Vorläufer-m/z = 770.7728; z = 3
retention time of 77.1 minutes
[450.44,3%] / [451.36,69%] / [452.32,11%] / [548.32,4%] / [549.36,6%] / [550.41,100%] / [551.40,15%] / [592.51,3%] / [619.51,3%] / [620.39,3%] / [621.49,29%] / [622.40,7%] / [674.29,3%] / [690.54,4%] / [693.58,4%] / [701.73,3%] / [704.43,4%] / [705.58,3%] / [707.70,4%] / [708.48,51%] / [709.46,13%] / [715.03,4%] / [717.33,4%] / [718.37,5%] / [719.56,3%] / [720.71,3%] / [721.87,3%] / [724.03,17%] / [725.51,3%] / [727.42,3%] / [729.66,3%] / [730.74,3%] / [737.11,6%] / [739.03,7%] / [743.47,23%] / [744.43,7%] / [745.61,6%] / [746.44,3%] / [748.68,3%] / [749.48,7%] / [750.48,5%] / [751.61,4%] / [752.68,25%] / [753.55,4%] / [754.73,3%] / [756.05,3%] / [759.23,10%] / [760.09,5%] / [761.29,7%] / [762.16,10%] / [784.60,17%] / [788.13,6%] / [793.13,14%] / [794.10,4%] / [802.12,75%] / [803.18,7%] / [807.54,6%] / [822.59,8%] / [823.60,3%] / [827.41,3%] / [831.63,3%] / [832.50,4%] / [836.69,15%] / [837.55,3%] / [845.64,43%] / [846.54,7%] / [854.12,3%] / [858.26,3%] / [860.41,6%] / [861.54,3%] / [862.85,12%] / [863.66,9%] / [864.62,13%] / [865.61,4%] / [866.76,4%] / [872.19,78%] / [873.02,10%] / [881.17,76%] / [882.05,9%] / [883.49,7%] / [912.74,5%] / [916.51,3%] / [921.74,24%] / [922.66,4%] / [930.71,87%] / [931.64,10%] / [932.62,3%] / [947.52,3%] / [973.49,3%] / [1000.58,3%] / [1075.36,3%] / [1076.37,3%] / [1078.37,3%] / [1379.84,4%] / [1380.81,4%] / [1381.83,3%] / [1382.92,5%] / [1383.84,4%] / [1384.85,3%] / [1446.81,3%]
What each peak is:
* 451.36 = y1
* 550.41 = y2
* 621.49 = y3
* 708.48 = y4
* 807.54 = y5
* 864.62 = y6
* 784.60 = y13^2+
* 862.85 = y14^2+
* 743.47 = b7
* 1446.81 = b14
* 724.03 = b14^2+
* 752.68 = b15^2+
* 802.12 = b16^2+
* 845.64 = b17^2+
* 881.17 = b18^2+
* 930.71 = b19^2+
* 822.59 = b8-18
* 793.13 = b16-18^2+
* 836.69 = b17-18^2+
* 872.19 = b18-18^2+
* 921.74 = b19-18^2+
* 452.32 = y1 iso1
* 551.40 = y2 iso1
* 622.40 = y3 iso1
* 709.46 = y4 iso1
* 744.43 = b7 iso1
* 823.60 = b8-18 iso1
* 865.61 = y6 iso1
Call: TTLTGLRPGTEYGVGVSAVK[TMTpro]
Estimated confidence: very strong, 99%
Formula: C96[13C]7H173N25[15N]2O32
Monoisotopic mass: 2309.2916 Da
Matched intensity: 73%
Neutral mass: 2309.297 Da
Residues whose order the peaks leave open: T1-L6, P8-V14

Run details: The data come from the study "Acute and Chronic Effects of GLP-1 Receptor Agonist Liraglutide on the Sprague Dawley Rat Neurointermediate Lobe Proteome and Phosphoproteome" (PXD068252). The specimen is from Rattus norvegicus. Study of how the GLP-1 receptor agonist liraglutide changes the proteome and phosphoproteome of the rat neurointermediate lobe of the pituitary. Male and female rats received liraglutide or saline vehicle, either once (4 h) or daily for 14 days. Samples were TMT-labelled, pooled and fractionated. Recorded for this sample: material: neurointermediate lobe of pituitary; strain: Sprague Dawley; fraction: 12. Digest: trypsin. The instrument was Orbitrap Fusion Lumos, and the fragmentation method was CID. Fragment tolerance: 0.5 m/z.